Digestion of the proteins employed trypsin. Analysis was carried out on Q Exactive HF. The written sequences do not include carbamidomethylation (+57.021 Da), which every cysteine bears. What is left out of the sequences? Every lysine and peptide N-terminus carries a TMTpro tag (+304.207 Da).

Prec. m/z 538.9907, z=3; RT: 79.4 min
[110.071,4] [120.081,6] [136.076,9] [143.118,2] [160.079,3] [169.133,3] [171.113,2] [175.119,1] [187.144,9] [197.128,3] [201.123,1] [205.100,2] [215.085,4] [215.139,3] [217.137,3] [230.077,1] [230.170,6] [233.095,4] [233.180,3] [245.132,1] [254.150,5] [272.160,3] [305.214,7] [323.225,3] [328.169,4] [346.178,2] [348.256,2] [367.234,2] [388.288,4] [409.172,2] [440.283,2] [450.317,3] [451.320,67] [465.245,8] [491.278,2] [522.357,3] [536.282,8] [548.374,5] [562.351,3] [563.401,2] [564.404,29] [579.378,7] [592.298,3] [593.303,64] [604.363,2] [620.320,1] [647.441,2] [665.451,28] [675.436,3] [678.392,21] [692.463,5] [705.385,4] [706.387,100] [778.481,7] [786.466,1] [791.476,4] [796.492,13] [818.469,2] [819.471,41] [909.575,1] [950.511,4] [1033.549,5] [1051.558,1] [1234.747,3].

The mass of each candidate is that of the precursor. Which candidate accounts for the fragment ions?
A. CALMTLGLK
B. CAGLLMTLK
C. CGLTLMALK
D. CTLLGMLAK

B, that is, CAGLLMTLK.

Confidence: firm, 99%
Assigned peaks:
143.118  internal GL-CO
171.113  internal GL
187.144  internal TL-CO
197.128  internal TL-H2O
205.100  internal MT-CO
215.085  internal MT-H2O
215.139  internal TL
217.137  internal LM-CO
233.095  internal MT
245.132  internal LM
305.214  whole tag
328.169  internal LMT-H2O
346.178  internal LMT
451.320  y1
465.245  b1
536.282  b2
564.404  y2
593.303  b3
647.441  y3-H2O
665.451  y3
678.392  a4
706.387  b4
778.481  y4-H2O
791.476  a5
796.492  y4
819.471  b5
909.575  y5
950.511  b6
1033.549  b7-H2O
1051.558  b7